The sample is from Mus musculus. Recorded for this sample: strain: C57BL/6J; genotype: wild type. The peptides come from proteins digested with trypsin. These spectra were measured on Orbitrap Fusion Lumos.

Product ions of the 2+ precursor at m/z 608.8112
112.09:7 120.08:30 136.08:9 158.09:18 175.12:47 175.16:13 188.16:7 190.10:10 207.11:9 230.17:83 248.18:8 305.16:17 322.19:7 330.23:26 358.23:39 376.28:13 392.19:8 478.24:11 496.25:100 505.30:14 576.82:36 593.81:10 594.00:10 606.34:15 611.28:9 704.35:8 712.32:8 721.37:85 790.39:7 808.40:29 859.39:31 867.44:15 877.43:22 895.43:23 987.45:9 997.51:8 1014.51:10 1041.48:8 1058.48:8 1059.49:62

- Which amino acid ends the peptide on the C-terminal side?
  Residue: arginine (R).

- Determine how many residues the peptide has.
  Peptide length = 8 residues.

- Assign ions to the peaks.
  175.12 [y1], 322.19 [y2], 496.25 [y4], 611.28 [y5], 712.32 [y6], 859.39 [y7], 358.23 [b1], 505.30 [b2], 606.34 [b3], 721.37 [b4], 808.40 [b5], 895.43 [b6], 158.09 [y1-NH3], 305.16 [y2-NH3], 392.19 [y3-NH3], 478.24 [y4-H2O], 704.35 [b4-NH3], 790.39 [b5-H2O], 877.43 [b6-H2O], 330.23 [a1], 867.44 [a6], 112.09 [immonium R-NH3], 120.08 [immonium F], 230.17 [whole tag]

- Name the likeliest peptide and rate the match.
  [TMT6plex]-QFTDSSFR [secure, 99%]

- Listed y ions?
  y1, y2, y4, y5, y6 and y7.

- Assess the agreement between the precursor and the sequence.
  The error is -0.7 ppm relative to the theoretical m/z of 608.8116.

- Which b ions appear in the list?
  b1, b2, b3, b4, b5 and b6.